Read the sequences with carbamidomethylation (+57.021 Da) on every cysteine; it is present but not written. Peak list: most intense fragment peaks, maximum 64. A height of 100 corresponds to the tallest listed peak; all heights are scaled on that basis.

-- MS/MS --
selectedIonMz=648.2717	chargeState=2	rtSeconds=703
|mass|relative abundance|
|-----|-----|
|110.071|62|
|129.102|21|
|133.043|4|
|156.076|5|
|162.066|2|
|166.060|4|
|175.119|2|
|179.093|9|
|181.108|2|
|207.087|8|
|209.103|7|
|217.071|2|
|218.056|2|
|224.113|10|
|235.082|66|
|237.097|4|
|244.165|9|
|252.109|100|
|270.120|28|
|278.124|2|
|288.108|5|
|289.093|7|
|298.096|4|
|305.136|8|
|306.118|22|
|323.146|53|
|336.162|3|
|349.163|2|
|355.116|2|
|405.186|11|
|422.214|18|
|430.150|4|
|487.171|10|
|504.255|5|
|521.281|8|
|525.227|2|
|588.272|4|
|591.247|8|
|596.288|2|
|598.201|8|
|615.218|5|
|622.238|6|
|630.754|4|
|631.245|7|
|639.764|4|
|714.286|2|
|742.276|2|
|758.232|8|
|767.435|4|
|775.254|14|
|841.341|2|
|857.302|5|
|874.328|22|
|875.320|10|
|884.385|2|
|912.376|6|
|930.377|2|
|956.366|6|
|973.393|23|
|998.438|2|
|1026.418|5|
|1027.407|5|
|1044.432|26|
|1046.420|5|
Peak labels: y2 at 270.120 | y3 at 430.150 | y4 at 487.171 | y6 at 775.254 | y7 at 874.328 | y8 at 973.393 | y9 at 1044.432 | y10(2+) at 591.247 | b2 at 252.109 | b3 at 323.146 | b4 at 422.214 | b5 at 521.281 | b7(2+) at 405.186 | b9 at 1026.418 | y5-NH3 at 598.201 | y6-NH3 at 758.232 | y7-NH3 at 857.302 | y8-NH3 at 956.366 | y9-NH3 at 1027.407 | b2-NH3 at 235.082 | b3-H2O at 305.136 | b3-NH3 at 306.118 | b5-NH3 at 504.255 | a2 at 224.113 | precursor-NH3(2+) at 639.764 | internal HA-CO at 181.108 | internal HA at 209.103 | internal CQ at 289.093 | internal CH at 298.096 | internal GCH at 355.116 | imm(H) at 110.071 | imm(C(cam)) at 133.043
Best match: NHAVVCQGCHN, confident
Modifications: only the fixed ones | Elemental formula: C50H78N20O17S2 | Monoisotopic mass: 1294.5295 Da | Mass error: -0.5 ppm | Share of listed intensity explained: 79% | Organism: Homo sapiens | Precursor neutral mass: 1294.529 Da

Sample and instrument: Origin (species): Homo sapiens. Conditions of this sample: run type: fraction series; strain: MHCC97H; material: cells; health: hepatocellular carcinoma; method: Q Exactive, data-dependent LC-MS/MS. Method used for fragmentation: HCD.